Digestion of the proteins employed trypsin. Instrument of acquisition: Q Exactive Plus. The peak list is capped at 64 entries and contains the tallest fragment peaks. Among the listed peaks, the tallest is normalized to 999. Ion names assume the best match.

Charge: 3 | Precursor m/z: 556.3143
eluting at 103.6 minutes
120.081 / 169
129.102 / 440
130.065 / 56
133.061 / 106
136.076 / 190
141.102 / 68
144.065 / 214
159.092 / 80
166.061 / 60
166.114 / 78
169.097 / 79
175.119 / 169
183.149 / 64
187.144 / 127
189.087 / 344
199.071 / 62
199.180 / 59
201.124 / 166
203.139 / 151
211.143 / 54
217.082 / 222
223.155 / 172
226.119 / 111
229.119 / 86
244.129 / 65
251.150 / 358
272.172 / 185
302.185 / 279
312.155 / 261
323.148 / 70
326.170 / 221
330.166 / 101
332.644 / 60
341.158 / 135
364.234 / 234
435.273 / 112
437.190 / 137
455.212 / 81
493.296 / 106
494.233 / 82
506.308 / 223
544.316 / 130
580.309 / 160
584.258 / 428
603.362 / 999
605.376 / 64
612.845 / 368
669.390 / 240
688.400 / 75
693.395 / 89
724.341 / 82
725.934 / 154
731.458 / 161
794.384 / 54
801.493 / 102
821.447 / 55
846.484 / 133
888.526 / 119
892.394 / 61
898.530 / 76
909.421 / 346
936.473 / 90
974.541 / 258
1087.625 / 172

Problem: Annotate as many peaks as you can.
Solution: y1 +R 175.119; y3 +LF 435.273; y4 +A 506.308; y5 +P 603.362; y5++ 302.185; y6 +K 731.458; y7 +D 846.484; y8 +Q 974.541; y9 +I 1087.625; y9++ 544.316; y10++ +H 612.845; y11++ +L 669.390; y12++ +I 725.934; b2 +DT 217.082; b3 +I 330.166; b5 +LH 580.309; b6 +I 693.395; b7 +Q 821.447; b8 +D 936.473; b2-H2O 199.071; b3-H2O 312.155; a2 189.087; internal PA-CO 141.102; internal PA 169.097; internal LH-CO 223.155; internal DK 244.129; internal LH 251.150; internal ILH 364.234; internal HIQD 494.233; imm. F 120.081

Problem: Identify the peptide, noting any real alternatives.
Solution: {"DTILHIQDKPALFR": "99%"}

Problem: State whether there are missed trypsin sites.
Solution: None present.

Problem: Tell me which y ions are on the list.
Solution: y1, y3, y4, y5, y6, y7, y8, y9, y10, y11 and y12.